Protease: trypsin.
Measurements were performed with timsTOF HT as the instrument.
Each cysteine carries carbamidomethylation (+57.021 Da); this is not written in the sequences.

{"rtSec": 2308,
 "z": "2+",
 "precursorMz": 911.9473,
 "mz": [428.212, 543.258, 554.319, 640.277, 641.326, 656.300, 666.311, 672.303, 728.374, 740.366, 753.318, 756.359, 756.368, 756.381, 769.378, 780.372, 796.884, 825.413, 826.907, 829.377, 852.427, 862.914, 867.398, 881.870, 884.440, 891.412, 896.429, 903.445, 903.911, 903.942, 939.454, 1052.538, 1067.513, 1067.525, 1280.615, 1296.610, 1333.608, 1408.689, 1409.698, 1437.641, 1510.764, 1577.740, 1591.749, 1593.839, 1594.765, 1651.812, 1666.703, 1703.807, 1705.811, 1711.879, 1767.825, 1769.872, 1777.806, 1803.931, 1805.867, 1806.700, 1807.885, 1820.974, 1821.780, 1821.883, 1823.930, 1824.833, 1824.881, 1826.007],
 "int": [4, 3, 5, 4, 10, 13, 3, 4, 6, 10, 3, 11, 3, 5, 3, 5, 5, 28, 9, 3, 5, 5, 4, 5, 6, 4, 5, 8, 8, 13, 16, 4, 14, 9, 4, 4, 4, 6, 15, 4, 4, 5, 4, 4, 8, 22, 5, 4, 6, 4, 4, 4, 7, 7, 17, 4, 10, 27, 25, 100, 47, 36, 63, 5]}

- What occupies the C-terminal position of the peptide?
  That is lysine (K).

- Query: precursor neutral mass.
  The neutral mass is 1821.880 Da, from (m/z − 1.00728) × 2.

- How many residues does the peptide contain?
  15 residues in total.

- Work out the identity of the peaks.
  - 641.326: y5+
- 825.413: y7+ +PS
- 939.454: y8+ +N
- 1067.513: y9+ +Q
- 1280.615: y11+ +NV
- 1408.689: y12+ +Q
- 1594.765: y13+ +W
- 543.258: b4+
- 756.368: b6+ +NV
- 884.440: b7+ +Q
- 1577.740: y13-NH3+
- 640.277: b5-NH3+
- 867.398: b7-NH3+
- 1333.608: b12-NH3+
- 728.374: a6+

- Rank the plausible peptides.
  * LDWQNVQNPSPAYYK: 99%

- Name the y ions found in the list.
  y5, y7, y8, y9, y11, y12 and y13.

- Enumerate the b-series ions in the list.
  b4, b6 and b7.

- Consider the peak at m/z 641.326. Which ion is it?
  The ion y5+ accounts for m/z 641.326: the last 5 residues (PAYYK), charge 1+.